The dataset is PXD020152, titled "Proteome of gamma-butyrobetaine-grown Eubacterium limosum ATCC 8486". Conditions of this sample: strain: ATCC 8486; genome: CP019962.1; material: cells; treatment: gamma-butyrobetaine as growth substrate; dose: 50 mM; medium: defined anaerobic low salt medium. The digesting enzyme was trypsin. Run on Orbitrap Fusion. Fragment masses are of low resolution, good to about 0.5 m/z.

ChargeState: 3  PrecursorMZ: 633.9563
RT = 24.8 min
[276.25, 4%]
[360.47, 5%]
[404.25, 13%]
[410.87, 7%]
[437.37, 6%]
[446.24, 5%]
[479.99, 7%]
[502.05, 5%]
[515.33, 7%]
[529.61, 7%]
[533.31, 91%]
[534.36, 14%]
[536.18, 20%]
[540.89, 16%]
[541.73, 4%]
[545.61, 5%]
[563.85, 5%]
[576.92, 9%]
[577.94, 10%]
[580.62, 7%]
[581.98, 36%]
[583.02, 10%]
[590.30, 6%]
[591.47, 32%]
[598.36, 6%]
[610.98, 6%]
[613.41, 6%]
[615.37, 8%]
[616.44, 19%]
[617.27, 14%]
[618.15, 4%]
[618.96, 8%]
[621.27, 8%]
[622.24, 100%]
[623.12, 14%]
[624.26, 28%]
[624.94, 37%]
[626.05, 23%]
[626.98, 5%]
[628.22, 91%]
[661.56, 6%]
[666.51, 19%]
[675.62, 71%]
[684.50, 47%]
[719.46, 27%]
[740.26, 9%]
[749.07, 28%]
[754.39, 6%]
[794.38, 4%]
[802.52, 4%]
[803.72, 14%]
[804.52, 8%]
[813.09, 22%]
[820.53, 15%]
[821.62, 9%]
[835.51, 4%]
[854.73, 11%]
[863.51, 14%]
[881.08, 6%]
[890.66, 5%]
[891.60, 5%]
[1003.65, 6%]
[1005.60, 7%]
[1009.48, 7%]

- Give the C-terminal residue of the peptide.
  R (arginine).

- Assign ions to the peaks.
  {"y2": 276.25, "y3": 404.25, "y8++": 446.24, "y4-H2O": 515.33, "y4": 533.31, "y4 M+1": 534.36, "b9++": 540.89, "b10++": 591.47, "y5-NH3": 615.37, "precursor-H2O+++": 628.22, "b12-H2O++": 675.62, "b12++": 684.50, "y6": 719.46, "b13++": 749.07, "y7-H2O": 802.52, "b14++": 813.09, "y7": 820.53, "y7 M+1": 821.62, "b15++": 863.51, "b8": 1009.48}

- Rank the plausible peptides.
  LYHDGYMEATSVEQTR, probability 99%

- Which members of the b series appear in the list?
  b8, b9, b10, b12, b13, b14 and b15.

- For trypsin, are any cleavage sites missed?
  None.

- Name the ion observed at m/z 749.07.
  For m/z 749.07, the assignment is b13++: the first 13 residues (LYHDGYMEATSVE), charge 2+.